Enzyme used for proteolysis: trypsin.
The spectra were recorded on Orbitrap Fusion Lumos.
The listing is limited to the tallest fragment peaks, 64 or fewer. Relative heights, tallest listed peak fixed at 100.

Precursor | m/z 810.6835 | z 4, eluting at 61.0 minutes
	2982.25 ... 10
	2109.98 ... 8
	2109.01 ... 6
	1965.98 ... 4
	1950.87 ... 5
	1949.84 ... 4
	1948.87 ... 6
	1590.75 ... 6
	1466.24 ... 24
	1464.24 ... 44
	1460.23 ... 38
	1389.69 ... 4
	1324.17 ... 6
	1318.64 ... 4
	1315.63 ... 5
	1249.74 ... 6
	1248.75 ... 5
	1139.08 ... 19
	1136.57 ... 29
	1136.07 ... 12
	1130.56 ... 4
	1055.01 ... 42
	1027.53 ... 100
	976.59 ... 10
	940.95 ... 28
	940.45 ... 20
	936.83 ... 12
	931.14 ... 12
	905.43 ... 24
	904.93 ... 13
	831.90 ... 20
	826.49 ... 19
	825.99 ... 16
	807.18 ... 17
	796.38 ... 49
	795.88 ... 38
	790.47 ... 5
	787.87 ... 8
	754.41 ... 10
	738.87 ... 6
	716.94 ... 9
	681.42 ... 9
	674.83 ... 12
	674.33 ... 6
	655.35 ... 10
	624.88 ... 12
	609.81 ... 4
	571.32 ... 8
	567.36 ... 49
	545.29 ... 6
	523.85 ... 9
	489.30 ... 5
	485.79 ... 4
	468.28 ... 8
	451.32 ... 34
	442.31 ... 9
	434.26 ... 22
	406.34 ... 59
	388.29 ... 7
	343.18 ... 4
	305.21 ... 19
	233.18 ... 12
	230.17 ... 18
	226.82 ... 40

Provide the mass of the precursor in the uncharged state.
Take the m/z, subtract 1.00728, multiply what remains by 4, and you get 3238.705 Da.

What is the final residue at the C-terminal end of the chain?
Lysine (K)

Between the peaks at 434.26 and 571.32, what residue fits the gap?
A difference of 137.06 is observed; it matches histidine (H), residue mass 137.06.

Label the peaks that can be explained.
- 451.32: y(1)
- 442.31: y(2)^2+
- 523.85: y(3)^2+
- 567.36: y(4)^2+
- 1248.75: y(5)
- 624.88: y(5)^2+
- 681.42: y(6)^2+
- 716.94: y(7)^2+
- 790.47: y(8)^2+
- 825.99: y(9)^2+
- 434.26: b(1)
- 571.32: b(2)
- 343.18: b(3)^2+
- 545.29: b(6)^2+
- 609.81: b(7)^2+
- 305.21: cleaved tag
- 826.49: y(9)^2+ isotope

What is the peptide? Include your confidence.
(+304.21)-EHNFTREQQDAFAIDSYK(+304.21)K(+304.21) (prob. 99%)

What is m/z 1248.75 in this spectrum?
m/z 1248.75: y(5), the last 5 residues (DSYKK), charge 1+.

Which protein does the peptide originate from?
Acetyl-CoA acetyltransferase (AZI85_09435, A0A150WDL8), residues 167 to 185.